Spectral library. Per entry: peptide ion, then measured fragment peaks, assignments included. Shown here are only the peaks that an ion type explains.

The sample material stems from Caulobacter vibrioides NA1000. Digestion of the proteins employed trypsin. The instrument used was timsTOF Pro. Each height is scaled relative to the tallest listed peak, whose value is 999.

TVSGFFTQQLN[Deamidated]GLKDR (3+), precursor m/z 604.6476
288.159/36 = b3
292.127/126 = internal SGF
294.679/110 = y5^2
352.192/57 = y6^2
474.238/44 = b5-H2O
536.795/45 = y9^2
587.316/38 = y10^2
588.343/284 = y5
598.649/37 = precursor-H2O^3
621.300/89 = b6-H2O
660.847/204 = y11^2
686.341/70 = y6-NH3
703.375/309 = y6
734.374/50 = y12^2
816.460/224 = y7
927.490/53 = y8-NH3
944.509/116 = y8
1173.625/90 = y10
1524.782/268 = y13
1611.814/999 = y14
Reliability: 99%

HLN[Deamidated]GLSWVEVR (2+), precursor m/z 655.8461
223.157/65 = a2
251.147/68 = b2
366.180/32 = b3
403.227/29 = y3
502.300/30 = y4
536.279/50 = b5
605.301/29 = b6-H2O
623.316/33 = b6
688.375/55 = y5
775.420/36 = y6
945.513/95 = y8
1060.541/139 = y9
1136.569/26 = b10
1173.629/26 = y10
1310.686/999 = precursor
Reliability: 99%

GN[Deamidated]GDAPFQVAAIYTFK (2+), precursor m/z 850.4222
294.183/75 = y2
327.091/186 = b4-H2O
328.083/65 = b4-NH3
345.104/41 = b4
373.185/140 = internal PFQ
388.145/118 = a5
395.230/170 = y3
416.142/328 = b5
513.197/51 = b6
558.291/280 = y4
660.266/91 = b7
671.385/159 = y5
742.409/104 = y6
813.446/622 = y7
841.409/79 = precursor-H2O^2
869.381/58 = b9-H2O
887.389/152 = b9
912.505/109 = y8
1023.565/38 = y9-NH3
1040.589/40 = y9
1284.701/359 = y11
1355.737/343 = y12
1699.830/999 = precursor
Reliability: 95%